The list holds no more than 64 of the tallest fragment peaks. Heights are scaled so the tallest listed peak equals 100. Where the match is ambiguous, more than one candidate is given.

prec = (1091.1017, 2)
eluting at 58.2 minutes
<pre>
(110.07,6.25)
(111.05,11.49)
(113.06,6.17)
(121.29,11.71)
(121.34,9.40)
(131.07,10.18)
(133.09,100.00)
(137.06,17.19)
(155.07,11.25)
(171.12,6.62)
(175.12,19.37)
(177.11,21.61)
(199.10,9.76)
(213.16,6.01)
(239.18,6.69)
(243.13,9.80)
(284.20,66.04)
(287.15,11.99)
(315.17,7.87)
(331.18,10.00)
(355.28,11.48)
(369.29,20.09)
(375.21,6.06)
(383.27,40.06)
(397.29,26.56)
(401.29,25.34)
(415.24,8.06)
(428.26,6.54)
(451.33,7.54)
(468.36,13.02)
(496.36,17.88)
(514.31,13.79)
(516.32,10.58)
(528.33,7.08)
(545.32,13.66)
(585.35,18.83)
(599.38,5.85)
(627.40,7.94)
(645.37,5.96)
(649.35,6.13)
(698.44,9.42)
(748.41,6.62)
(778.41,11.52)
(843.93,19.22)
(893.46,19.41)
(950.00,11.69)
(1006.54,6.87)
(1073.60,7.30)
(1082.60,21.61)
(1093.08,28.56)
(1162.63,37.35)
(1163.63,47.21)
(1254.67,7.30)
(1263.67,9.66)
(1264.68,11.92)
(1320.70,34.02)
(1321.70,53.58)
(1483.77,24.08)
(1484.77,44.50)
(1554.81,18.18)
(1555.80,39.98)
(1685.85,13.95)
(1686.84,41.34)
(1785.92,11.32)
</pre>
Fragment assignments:
171.12  b2
175.12  y1
284.20  b3
369.29  a4
383.27  int GLLV
397.29  b4
401.29  y3
415.24  int LVMA
468.36  a5
496.36  b5
516.32  y4
627.40  b6
645.37  y5
698.44  b7
1082.60  precursor-NH3 2+
1162.63  y9
1163.63  y9 M+1
1263.67  y10
1264.68  y10 M+1
1320.70  y11
1321.70  y11 M+1
1483.77  y12
1554.81  y13
1685.85  y14
Peptide call: IGLLVMAYGTPYKEEDILR (prob. 99%)
Formula: C100H161N23O29S
Calculated monoisotopic mass: 2180.1551 Da
Precursor error: +15.5 ppm
Intensity explained: 47%
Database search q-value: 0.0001
Source protein: Coproporphyrin III ferrochelatase (hemH, A0A2X0R689)
Protein positions: 4-22
Organism: Brochothrix thermosphacta

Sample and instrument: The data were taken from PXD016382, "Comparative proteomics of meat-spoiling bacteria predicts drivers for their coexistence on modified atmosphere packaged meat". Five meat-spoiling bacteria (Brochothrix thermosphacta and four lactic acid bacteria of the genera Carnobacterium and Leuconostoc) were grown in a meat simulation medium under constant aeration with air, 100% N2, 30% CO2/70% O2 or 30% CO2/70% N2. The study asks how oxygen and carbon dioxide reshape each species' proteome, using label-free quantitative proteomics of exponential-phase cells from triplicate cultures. Recorded for this sample: material: bacterial cells; medium: meat simulation medium; time: exponential growth phase. Digested with trypsin. For these measurements the instrument was Q Exactive HF-X and fragmentation was done by HCD.